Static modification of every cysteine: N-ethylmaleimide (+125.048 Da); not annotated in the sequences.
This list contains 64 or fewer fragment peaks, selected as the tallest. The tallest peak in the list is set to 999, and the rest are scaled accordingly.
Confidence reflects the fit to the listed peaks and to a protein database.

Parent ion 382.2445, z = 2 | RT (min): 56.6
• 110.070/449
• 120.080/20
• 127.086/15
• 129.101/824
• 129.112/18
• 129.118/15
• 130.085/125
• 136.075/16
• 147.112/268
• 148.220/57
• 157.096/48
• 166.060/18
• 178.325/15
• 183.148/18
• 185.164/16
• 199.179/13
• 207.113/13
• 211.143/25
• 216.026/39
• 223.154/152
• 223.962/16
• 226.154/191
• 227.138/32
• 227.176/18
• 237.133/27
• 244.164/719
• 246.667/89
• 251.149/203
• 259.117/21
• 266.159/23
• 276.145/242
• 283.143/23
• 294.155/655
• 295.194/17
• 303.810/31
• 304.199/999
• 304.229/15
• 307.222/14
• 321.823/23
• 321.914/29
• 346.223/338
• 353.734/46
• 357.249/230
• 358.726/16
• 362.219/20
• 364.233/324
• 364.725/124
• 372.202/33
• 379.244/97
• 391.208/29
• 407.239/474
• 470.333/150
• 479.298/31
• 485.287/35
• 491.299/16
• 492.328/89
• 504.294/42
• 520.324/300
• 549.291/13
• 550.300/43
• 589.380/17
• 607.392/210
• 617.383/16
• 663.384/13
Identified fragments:
y1: 147.112
y2: 244.164
y3: 357.249
y4: 470.333
y5: 607.392
y5^2: 304.199
y6^2: 353.734
b2: 157.096
b3: 294.155
b4: 407.239
b5: 520.324
b6: 617.383
y1-NH3: 130.085
y2-H2O: 226.154
y2-NH3: 227.138
b3-H2O: 276.145
a2: 129.101
a3: 266.159
a4: 379.244
a5: 492.328
a6: 589.380
int LP-CO: 183.148
int IL-CO: 199.179
int LP: 211.143
int HI-CO: 223.154
int IL: 227.176
int VH: 237.133
int HI: 251.149
int HIL: 364.233
imm H: 110.070
Candidate peptides:
1. GVHILPK, probability 0.99
Calculated mass: 762.4752 Da; Error: -1.0 ppm; Explained intensity: 85%; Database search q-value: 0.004; Termini: one end was not made by the enzyme; Residues the ladder does not order: none

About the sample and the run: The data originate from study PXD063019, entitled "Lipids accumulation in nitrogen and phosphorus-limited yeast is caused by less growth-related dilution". Species listed for the study: Yarrowia lipolytica and Rhodotorula toruloides. Proteolytic enzyme: trypsin. These are HCD spectra.